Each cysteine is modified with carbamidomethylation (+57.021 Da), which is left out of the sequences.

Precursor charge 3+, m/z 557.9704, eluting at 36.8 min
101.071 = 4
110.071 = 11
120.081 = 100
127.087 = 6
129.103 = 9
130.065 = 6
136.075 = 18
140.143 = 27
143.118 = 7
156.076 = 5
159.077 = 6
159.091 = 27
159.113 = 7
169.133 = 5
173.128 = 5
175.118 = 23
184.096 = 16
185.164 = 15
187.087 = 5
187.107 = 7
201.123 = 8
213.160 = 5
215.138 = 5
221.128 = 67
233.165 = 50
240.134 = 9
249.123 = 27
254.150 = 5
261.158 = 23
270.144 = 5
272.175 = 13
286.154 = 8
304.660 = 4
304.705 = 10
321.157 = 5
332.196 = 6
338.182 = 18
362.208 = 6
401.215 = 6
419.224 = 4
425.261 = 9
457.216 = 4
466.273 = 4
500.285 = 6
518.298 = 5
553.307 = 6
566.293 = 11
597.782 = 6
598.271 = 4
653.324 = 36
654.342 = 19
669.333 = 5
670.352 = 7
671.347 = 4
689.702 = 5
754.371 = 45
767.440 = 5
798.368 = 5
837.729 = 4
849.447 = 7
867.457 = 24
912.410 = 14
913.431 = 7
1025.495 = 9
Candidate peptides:
1. FLASVSTVLTSK[Succinyl]YR [50%]
2. FIASVSTVLTSK[Succinyl]YR [50%]
Measured neutral mass: 1670.889 Da
Peak annotations, taking the likeliest candidate:
120.081	Imm-F
136.075	Imm-Y
159.077	int(AS)
159.113	int(SV-CO)
173.128	int(TV-CO)
175.118	y1
185.164	int(VL-CO)
187.107	int(SV)
201.123	int(TV)
213.160	int(VL)
215.138	int(LT)
233.165	a2
261.158	b2
321.157	y2-NH3
332.196	b3
338.182	y2
401.215	b4-H2O
419.224	b4
500.285	b5-H2O
518.298	b5
566.293	y3
653.324	y4
754.371	y5
849.447	y6-H2O
867.457	y6
Looks chimeric with: TFLVWINEEDHLR [z=3] - b2 249.123, b3 362.208, y3 425.261, y5 669.333, y6 798.368, y7 912.410, y8 1025.495

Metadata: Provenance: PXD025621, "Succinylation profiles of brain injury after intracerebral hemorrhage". The sample originates from Mus musculus. Digestion was done with trypsin. MS/MS on Q Exactive HF, fragmentation by HCD.